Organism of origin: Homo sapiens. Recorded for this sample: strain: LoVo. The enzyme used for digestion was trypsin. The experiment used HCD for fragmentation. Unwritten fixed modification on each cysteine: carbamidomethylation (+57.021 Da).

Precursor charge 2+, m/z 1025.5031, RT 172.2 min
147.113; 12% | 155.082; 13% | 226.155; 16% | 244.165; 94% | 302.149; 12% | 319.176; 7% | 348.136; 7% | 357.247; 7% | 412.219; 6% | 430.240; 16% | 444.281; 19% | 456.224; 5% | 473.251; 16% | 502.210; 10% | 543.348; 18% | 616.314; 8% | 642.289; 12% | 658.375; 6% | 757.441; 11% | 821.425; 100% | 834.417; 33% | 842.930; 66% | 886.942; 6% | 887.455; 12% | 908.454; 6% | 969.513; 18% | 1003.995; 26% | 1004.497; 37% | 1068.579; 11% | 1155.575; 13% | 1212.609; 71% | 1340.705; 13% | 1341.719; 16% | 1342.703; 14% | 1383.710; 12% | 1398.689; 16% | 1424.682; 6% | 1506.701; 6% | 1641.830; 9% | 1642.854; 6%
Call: [Carbamyl]-FSMPGFKGEGPDVDVSLPK
Estimated confidence: 99%
Other candidates: none close
PTMs: carbamylation on the N-terminus
Formula: C92H140N22O29S
Precursor mass error: +1.9 ppm
Intensity explained: 59%
Bonds covered: 13 of 18
Taxon: Homo sapiens
Annotation: y16++ (821.425), y2 (244.165), y12 (1212.609), y4 (444.281), y5 (543.348), y9 (969.513), y2-H2O (226.155), y13 M+1 (1341.719), PGFK internal (430.240), y13 (1340.705), y11 (1155.575), PG internal (155.082), y1 (147.113), PGF internal (302.149), y7 (757.441), y16 (1641.830), y3 (357.247), y6 (658.375), y17++ (886.942)